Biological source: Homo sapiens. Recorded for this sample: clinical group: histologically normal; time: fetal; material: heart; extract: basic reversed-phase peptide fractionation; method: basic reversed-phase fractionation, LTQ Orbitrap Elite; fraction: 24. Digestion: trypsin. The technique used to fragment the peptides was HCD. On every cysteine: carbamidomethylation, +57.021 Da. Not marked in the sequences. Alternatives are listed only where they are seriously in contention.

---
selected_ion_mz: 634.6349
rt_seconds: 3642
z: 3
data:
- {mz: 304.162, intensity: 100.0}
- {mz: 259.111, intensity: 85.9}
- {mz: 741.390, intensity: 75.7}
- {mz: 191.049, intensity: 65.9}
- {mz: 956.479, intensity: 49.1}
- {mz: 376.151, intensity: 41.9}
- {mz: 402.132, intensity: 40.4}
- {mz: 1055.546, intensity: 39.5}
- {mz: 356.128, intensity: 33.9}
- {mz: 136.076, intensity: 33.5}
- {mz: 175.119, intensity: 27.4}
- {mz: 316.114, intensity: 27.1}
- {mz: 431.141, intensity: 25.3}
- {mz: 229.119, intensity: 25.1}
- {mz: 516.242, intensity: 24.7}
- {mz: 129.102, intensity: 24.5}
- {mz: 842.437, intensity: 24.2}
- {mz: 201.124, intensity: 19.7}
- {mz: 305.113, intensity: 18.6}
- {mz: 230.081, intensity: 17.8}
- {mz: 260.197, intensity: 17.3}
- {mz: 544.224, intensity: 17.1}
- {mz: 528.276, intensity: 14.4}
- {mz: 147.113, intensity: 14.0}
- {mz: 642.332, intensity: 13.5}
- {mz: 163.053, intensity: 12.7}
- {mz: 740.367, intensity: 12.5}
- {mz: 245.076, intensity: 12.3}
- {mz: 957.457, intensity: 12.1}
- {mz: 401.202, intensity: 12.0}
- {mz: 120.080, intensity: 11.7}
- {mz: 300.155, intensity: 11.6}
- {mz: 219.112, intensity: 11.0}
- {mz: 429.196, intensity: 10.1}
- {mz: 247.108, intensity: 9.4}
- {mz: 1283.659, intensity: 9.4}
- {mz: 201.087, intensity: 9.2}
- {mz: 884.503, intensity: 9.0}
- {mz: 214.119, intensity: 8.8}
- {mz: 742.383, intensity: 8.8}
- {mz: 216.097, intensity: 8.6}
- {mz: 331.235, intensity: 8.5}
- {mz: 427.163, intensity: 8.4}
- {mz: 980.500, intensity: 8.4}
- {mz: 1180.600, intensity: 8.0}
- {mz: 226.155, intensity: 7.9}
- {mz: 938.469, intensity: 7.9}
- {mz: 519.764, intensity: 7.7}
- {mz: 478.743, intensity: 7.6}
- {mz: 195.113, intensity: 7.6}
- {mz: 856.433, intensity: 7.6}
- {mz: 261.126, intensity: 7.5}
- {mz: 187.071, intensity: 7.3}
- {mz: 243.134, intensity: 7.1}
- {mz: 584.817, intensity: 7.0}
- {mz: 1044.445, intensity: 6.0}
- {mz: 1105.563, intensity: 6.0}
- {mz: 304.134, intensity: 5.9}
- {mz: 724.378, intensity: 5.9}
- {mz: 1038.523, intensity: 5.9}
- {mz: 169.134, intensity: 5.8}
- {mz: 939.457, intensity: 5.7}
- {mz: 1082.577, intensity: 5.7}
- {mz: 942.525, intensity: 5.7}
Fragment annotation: 175.119 -> y1 +R, 304.162 -> y2 +E, 516.242 -> y4 +PD, 741.390 -> y6 +PK, 842.437 -> y7 +T, 956.479 -> y8 +N, 478.743 -> y8²⁺, 1055.546 -> y9 +V, 528.276 -> y9²⁺, 584.817 -> y10²⁺ +I, 1283.659 -> y11 +D, 642.332 -> y11²⁺, 856.433 -> y15²⁺, 191.049 -> b1 +(+43.01)-M(+15.99), 304.134 -> b2 +L, 938.469 -> y8-H2O, 939.457 -> y8-NH3, 1038.523 -> y9-NH3, 519.764 -> y9-NH3²⁺, 163.053 -> a1, 187.071 -> internal DA, 201.087 -> internal AE, 201.124 -> internal LD-CO, 214.119 -> internal VN, 216.097 -> internal NT, 226.155 -> internal PK, 229.119 -> internal LD, 245.076 -> internal ED, 300.155 -> internal LDA, 316.114 -> internal DAE, 429.196 -> internal LDAE, 431.141 -> internal DAED
Proposed peptide: (+43.01)-M(+15.99)LDAEDIVNTPKPDER (prob. 99%)
PTMs: carbamylation on the N-terminus and oxidation on M1 | Precursor error: -0.4 ppm | Share of listed intensity explained: 57% | Cleavages seen: 11 of 15 | From protein: Alpha-actinin-2 (ACTN2, P35609) | Observed mass: 1900.883 Da